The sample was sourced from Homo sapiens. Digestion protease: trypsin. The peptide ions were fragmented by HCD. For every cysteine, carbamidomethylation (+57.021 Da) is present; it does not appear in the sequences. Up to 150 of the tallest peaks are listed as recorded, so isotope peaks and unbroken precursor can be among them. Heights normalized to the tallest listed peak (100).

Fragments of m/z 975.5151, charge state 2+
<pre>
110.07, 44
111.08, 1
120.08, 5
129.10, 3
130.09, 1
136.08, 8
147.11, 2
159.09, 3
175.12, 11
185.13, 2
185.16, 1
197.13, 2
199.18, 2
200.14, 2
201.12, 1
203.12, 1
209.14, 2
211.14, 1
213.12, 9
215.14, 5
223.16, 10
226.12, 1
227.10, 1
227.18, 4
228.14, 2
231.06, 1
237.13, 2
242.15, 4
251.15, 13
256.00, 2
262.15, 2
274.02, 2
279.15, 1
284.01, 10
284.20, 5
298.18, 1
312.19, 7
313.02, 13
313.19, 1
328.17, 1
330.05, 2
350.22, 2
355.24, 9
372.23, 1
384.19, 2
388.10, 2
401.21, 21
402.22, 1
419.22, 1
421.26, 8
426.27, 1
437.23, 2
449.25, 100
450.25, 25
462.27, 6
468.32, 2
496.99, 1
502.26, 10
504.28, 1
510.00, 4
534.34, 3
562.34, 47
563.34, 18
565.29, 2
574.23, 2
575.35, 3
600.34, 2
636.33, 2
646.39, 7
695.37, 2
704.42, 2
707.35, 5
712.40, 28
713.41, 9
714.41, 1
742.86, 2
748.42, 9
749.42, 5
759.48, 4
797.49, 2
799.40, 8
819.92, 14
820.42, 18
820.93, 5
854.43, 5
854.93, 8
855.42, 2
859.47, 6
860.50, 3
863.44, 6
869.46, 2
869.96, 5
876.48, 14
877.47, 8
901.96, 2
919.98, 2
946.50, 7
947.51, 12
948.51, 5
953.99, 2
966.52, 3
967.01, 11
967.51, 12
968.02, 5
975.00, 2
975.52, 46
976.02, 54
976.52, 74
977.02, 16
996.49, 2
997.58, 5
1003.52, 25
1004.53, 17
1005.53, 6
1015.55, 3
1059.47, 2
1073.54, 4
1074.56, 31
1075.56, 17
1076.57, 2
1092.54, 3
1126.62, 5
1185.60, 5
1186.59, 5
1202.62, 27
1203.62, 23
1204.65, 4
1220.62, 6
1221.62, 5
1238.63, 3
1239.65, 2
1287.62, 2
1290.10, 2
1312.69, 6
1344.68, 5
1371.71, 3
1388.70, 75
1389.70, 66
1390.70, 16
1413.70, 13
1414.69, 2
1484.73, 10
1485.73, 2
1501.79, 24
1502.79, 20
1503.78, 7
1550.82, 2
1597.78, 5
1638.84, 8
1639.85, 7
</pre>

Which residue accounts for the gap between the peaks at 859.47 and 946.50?
Here the gap is 87.03, a match for serine (S) with its residue mass of 87.03.

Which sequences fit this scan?
[+42.0106]-GLVHIWQAGSFPITPER
Confidence: 0.99

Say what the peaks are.
110.07  H immonium
111.08  H immonium+i
120.08  F immonium
159.09  W immonium
175.12  y1
185.13  a2
197.13  int. IT-18
209.14  int. VH-28
211.14  int. PI
213.12  b2
215.14  int. IT
223.16  int. HI-28
227.10  int. PE
237.13  int. VH
251.15  int. HI
284.20  a3
312.19  b3
313.19  b3+i
350.22  int. LVH
384.19  y3-17
401.21  y3
402.22  y3+i
421.26  a4
437.23  int. HIW
449.25  b4
450.25  b4+i
502.26  y4
534.34  a5
562.34  b5
563.34  b5+i
565.29  int. HIWQ
695.37  y6-17
712.40  y6
713.41  y6+i
714.41  y6+2i
748.42  b6
819.92  y14^2
820.42  y14^2+i
820.93  y14^2+2i
859.47  y7
869.46  y15^2
876.48  b7
946.50  y8
947.51  b8
948.51  b8+i
966.52  p-18^2
967.01  p-17^2
967.51  p-17^2+i
968.02  p-17^2+2i
975.52  p^2
976.02  p^2+i
976.52  p^2+2i
977.02  p^2+3i
1003.52  y9
1004.53  y9+i
1005.53  y9+2i
1074.56  y10
1075.56  y10+i
1185.60  y11-17
1202.62  y11
1203.62  y11+i
1220.62  b11-18
1221.62  b11-18+i
1238.63  b11
1388.70  y12
1389.70  y12+i
1390.70  y12+2i
1501.79  y13
1502.79  y13+i
1503.78  y13+2i
1638.84  y14
1639.85  y14+i

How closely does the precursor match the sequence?
The m/z calculates to 975.5152, so the error is -0.1 ppm.

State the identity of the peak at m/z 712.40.
The annotation at m/z 712.40 is y6, which stands for the last 6 residues (PITPER), charge 1+.

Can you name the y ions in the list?
y1, y3, y4, y6, y7, y8, y9, y10, y11, y12, y13, y14 and y15.

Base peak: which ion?
The peak at m/z 449.25 belongs to b4, i.e. the first 4 residues (GLVH), charge 1+.